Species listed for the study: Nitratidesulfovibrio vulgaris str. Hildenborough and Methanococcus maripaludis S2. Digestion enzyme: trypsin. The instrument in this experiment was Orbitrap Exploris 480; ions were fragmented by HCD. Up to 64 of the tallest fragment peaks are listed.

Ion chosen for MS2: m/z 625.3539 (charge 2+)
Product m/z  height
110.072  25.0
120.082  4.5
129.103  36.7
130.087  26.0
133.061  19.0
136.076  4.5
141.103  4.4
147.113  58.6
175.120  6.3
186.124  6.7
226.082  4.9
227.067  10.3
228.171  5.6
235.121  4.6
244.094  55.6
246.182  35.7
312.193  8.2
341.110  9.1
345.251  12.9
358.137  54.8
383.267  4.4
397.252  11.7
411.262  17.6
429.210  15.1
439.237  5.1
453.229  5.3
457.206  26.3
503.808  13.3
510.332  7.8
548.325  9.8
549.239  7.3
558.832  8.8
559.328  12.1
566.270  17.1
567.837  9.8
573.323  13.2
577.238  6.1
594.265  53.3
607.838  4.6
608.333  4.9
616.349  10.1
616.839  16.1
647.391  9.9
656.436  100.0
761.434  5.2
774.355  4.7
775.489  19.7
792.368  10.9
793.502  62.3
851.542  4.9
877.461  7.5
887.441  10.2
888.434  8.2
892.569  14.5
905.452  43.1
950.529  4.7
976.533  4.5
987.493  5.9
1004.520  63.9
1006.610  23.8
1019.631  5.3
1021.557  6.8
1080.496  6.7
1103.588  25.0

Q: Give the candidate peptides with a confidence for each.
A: DQNVHPTIVVK
Confidence: high, 99%

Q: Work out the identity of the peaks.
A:
immonium H	110.07
y1-H2O	129.10
y1-NH3	130.09
y1	147.11
b2-H2O	226.08
b2-NH3	227.07
y2-H2O	228.17
internal-HP	235.12
b2	244.09
y2	246.18
internal-PTI	312.19
b3-NH3	341.11
y3	345.25
b3	358.14
y7^2+	397.25
internal-PTIV	411.26
a4	429.21
b8^2+	453.23
b4	457.21
y9^2+	503.81
internal-PTIVV	510.33
y10-H2O^2+	558.83
y10-NH3^2+	559.33
a5	566.27
y10^2+	567.84
b5-NH3	577.24
b5	594.27
precursor-H2O^2+	616.35
precursor-NH3^2+	616.84
y6	656.44
b7-H2O	774.36
y7-H2O	775.49
b7	792.37
y7	793.50
a8	877.46
b8-H2O	887.44
y8	892.57
b8	905.45
b9-NH3	987.49
b9	1004.52
y9	1006.61
b10	1103.59

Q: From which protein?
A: Thermosome subunit (H0S71_04300, A0A7J9S155, Methanococcus maripaludis), residues 112 to 122; it is shared, with other genes numbering 3.

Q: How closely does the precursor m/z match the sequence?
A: Compared with the calculated m/z (625.3486), the error amounts to +8.5 ppm.

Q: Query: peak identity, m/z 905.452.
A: The peak at m/z 905.452 is b8: the first 8 residues (DQNVHPTI), charge 1+.

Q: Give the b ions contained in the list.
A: b2, b3, b4, b5, b7, b8, b9 and b10.